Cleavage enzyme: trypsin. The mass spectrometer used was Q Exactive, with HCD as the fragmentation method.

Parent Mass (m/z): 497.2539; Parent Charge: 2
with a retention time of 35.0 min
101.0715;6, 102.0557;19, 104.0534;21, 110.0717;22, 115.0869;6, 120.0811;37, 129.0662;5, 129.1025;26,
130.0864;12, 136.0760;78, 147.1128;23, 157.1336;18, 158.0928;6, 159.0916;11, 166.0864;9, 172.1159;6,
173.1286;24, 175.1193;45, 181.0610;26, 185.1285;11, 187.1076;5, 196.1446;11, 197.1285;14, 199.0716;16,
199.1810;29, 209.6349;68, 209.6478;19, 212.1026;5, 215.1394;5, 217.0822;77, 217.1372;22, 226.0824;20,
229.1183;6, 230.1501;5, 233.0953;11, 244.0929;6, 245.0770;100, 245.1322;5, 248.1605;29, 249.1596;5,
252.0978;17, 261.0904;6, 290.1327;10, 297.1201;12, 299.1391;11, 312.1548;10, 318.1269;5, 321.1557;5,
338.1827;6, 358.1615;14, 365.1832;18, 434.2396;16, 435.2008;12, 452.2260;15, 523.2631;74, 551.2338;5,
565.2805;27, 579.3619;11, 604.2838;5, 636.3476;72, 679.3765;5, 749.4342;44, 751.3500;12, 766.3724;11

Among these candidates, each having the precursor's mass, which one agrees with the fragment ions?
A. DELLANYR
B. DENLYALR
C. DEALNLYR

Choice A, DELLANYR.

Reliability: almost certain, 99%
Marked peaks: 102.0557 -> immonium E; 136.0760 -> immonium Y; 157.1336 -> LA-CO internal; 158.0928 -> y1-NH3; 175.1193 -> y1; 185.1285 -> LA internal; 217.0822 -> a2; 245.0770 -> b2; 321.1557 -> y2-NH3; 338.1827 -> y2; 358.1615 -> b3; 435.2008 -> y3-NH3; 452.2260 -> y3; 523.2631 -> y4; 636.3476 -> y5; 749.4342 -> y6